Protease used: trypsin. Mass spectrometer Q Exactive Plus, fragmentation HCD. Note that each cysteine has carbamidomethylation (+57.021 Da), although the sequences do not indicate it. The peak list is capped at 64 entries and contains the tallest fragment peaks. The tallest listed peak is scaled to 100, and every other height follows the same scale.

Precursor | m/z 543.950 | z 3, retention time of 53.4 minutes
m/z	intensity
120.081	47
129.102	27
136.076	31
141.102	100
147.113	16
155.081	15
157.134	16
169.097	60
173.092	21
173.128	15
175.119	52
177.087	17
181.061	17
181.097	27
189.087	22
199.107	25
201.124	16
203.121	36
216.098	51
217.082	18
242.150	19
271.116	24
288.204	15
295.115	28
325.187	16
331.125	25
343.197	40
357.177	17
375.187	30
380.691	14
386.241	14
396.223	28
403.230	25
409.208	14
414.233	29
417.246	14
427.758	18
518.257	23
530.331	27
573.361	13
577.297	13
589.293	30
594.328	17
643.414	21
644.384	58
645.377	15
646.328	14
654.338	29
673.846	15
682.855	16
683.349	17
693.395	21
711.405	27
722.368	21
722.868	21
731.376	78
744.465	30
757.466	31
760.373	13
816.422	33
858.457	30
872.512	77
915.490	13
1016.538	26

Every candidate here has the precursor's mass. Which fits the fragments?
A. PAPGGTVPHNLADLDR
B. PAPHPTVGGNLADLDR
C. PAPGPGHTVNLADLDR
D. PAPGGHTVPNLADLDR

Option C. Ion types: b and y; matched: 9 for A, 8 for B, 12 for C and 9 for D.

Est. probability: 0.99
Peak labels: 141.102 [a2] | 169.097 [b2] | 175.119 [y1] | 403.230 [y3] | 518.257 [y4] | 577.297 [y10²⁺] | 589.293 [y5] | 654.338 [y12²⁺] | 673.846 [y13-H2O²⁺] | 682.855 [y13²⁺] | 722.368 [y14-H2O²⁺] | 722.868 [y14-NH3²⁺] | 731.376 [y14²⁺] | 816.422 [y7] | 915.490 [y8] | 1016.538 [y9]